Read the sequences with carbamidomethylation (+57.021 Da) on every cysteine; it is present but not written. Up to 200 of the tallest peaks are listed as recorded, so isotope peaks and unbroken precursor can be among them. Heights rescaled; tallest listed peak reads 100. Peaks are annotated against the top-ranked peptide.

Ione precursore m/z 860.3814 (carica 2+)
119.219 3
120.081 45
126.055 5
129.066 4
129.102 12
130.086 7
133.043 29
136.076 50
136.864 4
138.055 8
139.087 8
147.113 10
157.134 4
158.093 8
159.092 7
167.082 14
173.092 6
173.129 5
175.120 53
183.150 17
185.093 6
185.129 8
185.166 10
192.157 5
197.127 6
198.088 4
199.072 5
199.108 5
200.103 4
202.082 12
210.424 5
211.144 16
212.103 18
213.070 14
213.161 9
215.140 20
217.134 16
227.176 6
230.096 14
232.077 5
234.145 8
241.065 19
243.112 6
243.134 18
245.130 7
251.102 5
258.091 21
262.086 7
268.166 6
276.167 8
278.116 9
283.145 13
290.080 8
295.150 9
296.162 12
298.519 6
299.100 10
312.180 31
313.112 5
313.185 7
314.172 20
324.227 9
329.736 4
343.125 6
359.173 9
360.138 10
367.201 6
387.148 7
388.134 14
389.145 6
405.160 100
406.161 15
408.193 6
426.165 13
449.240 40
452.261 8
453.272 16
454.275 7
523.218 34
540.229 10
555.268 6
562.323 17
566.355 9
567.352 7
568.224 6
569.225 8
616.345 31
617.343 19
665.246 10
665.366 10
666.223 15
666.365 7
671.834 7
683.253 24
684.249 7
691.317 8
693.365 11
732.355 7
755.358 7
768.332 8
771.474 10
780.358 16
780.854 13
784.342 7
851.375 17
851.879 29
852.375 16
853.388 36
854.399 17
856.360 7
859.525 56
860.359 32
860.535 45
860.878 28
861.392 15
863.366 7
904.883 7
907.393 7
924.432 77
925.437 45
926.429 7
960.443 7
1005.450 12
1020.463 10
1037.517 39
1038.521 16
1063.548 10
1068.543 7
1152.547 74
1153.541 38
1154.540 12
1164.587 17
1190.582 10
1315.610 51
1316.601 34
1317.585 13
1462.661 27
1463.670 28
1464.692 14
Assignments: 175.120 [y(1) +R], 312.180 [y(2) +H], 449.240 [y(3) +H], 562.323 [y(4) +L], 693.365 [y(5) +M], 853.388 [y(6) +C], 924.432 [y(7) +A], 1037.517 [y(8) +I], 1152.547 [y(9) +D], 1315.610 [y(10) +Y], 258.091 [b(2) +CP], 405.160 [b(3) +F], 568.224 [b(4) +Y], 683.253 [b(5) +D], 158.093 [y(1)-NH3], 295.150 [y(2)-NH3], 387.148 [b(3)-H2O], 665.246 [b(5)-H2O], 133.043 [a(1)], 230.096 [a(2)], 540.229 [a(4)], 851.375 [parent-H2O++], 851.879 [parent-NH3++], 157.134 [int(IA-CO)], 185.129 [int(IA)], 217.134 [int(PF-CO)], 232.077 [int(AC)], 245.130 [int(PF)], 408.193 [int(PFY)], 426.165 [int(FYD)], 523.218 [int(PFYD)], 120.081 [immonium F], 136.076 [immonium Y], 313.185 [y(2) isotope], 406.161 [b(3) isotope], 852.375 [parent-NH3++ isotope], 854.399 [y(6) isotope], 925.437 [y(7) isotope], 1038.521 [y(8) isotope], 1153.541 [y(9) isotope], 1154.540 [y(9) 2nd isotope]
Match: CPFYDIACMLHHR (0.99)
Mods: only the fixed ones
Chemical formula: C75H110N22O19S3
Precursor error: +0.2 ppm
Backbone bonds with an ion: 11 of 12
Residues the ladder does not order: C1-P2

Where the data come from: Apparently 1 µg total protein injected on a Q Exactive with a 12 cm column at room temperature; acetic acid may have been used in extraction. Digestion was done with trypsin. Dissociation method: HCD.